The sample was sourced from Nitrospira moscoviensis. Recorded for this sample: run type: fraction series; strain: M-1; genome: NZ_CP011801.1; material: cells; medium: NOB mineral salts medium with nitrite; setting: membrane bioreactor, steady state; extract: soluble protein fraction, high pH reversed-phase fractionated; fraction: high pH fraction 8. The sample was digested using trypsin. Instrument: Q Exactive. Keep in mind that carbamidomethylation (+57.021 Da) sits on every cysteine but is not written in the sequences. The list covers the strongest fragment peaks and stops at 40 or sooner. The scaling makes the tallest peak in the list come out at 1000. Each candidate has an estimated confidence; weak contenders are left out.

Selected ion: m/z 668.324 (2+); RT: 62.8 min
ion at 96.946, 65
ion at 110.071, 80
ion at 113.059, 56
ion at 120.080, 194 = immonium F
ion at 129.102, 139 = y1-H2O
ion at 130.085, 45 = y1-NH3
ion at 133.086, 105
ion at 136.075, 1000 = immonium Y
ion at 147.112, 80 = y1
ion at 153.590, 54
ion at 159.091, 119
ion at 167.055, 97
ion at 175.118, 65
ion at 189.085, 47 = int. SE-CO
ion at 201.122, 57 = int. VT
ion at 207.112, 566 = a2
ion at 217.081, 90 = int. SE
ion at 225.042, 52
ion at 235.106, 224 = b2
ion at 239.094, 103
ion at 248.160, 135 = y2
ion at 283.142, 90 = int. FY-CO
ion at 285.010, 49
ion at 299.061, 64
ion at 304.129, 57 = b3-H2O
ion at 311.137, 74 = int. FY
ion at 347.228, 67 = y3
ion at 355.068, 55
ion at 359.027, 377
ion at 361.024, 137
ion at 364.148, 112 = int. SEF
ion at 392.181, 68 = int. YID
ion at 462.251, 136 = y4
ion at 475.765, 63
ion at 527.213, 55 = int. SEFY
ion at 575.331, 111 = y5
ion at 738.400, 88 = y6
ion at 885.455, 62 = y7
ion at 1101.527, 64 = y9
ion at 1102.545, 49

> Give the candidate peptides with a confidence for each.
YASEFYIDVTK, 99%

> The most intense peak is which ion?
For m/z 136.075, the assignment is immonium Y: the immonium ion of tyrosine.